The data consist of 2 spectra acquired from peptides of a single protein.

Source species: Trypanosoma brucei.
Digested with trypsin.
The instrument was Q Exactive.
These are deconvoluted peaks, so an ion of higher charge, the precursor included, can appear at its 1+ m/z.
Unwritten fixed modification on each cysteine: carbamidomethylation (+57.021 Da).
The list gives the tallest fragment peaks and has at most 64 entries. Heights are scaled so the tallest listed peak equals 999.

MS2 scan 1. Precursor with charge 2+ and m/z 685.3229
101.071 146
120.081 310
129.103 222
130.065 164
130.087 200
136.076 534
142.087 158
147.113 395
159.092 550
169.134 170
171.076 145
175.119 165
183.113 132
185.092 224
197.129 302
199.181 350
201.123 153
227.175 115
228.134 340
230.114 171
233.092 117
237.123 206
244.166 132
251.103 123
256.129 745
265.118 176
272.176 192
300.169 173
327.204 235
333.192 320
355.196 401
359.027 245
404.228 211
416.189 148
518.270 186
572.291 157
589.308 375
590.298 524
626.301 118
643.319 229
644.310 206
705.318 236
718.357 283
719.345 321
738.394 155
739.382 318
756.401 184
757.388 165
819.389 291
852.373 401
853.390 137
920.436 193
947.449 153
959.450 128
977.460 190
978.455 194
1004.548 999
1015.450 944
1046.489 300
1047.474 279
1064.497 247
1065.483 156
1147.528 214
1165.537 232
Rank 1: (fo)-INVYFDEATGGR
ID confidence: high
Alternatives: nothing close
What each peak is:
101.071 146 ?
120.081 310 F immonium
129.103 222 ?
130.065 164 ?
130.087 200 ?
136.076 534 Y immonium
142.087 158 b1
147.113 395 ?
159.092 550 ?
169.134 170 ?
171.076 145 ?
175.119 165 y1
183.113 132 ?
185.092 224 ?
197.129 302 ?
199.181 350 ?
201.123 153 ?
227.175 115 ?
228.134 340 a2
230.114 171 int. ATG
233.092 117 ?
237.123 206 ?
244.166 132 ?
251.103 123 ?
256.129 745 b2
265.118 176 ?
272.176 192 ?
300.169 173 ?
327.204 235 a3
333.192 320 ?
355.196 401 b3
359.027 245 ?
404.228 211 ?
416.189 148 ?
518.270 186 b4
572.291 157 ?
589.308 375 ?
590.298 524 y6
626.301 118 ?
643.319 229 ?
644.310 206 ?
705.318 236 y7
718.357 283 ?
719.345 321 ?
738.394 155 ?
739.382 318 ?
756.401 184 ?
757.388 165 ?
819.389 291 ?
852.373 401 y8
853.390 137 ?
920.436 193 ?
947.449 153 ?
959.450 128 ?
977.460 190 ?
978.455 194 ?
1004.548 999 ?
1015.450 944 y9
1046.489 300 ?
1047.474 279 ?
1064.497 247 ?
1065.483 156 ?
1147.528 214 ?
1165.537 232 ?

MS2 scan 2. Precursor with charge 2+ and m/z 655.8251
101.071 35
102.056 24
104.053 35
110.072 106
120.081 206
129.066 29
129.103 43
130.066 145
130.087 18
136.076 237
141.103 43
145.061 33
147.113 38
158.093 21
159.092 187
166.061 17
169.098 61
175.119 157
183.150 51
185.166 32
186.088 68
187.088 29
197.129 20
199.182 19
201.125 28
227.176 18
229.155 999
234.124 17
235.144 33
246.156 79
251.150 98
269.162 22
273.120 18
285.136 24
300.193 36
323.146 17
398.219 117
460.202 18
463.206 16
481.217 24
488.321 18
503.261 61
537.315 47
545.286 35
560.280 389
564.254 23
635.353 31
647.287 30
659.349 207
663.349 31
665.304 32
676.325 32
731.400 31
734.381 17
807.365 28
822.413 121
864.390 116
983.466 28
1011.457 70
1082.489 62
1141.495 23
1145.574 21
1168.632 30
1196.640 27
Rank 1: LHFFMMGFAPL
ID confidence: very high
Alternatives: nothing close
What each peak is:
101.071 35 ?
102.056 24 ?
104.053 35 M immonium
110.072 106 H immonium
120.081 206 F immonium
129.066 29 ?
129.103 43 ?
130.066 145 ?
130.087 18 ?
136.076 237 ?
141.103 43 int. AP-28
145.061 33 ?
147.113 38 ?
158.093 21 ?
159.092 187 ?
166.061 17 ?
169.098 61 int. AP
175.119 157 ?
183.150 51 ?
185.166 32 ?
186.088 68 ?
187.088 29 ?
197.129 20 ?
199.182 19 ?
201.125 28 ?
227.176 18 ?
229.155 999 y2
234.124 17 ?
235.144 33 ?
246.156 79 ?
251.150 98 b2
269.162 22 ?
273.120 18 ?
285.136 24 int. HF
300.193 36 y3
323.146 17 ?
398.219 117 b3
460.202 18 ?
463.206 16 ?
481.217 24 ?
488.321 18 ?
503.261 61 ?
537.315 47 ?
545.286 35 b4
560.280 389 ?
564.254 23 ?
635.353 31 ?
647.287 30 ?
659.349 207 ?
663.349 31 ?
665.304 32 ?
676.325 32 b5
731.400 31 ?
734.381 17 ?
807.365 28 b6
822.413 121 ?
864.390 116 b7
983.466 28 a8
1011.457 70 b8
1082.489 62 b9
1141.495 23 ?
1145.574 21 ?
1168.632 30 ?
1196.640 27 ?

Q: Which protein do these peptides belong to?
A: Tubulin beta chain (TB927.1.2330, Q4GYY6).

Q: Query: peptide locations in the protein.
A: INVYFDEATGGR (47-58), LHFFMMGFAPL (263-273).

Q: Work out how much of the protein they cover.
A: Covered residues: 23/442 (5%).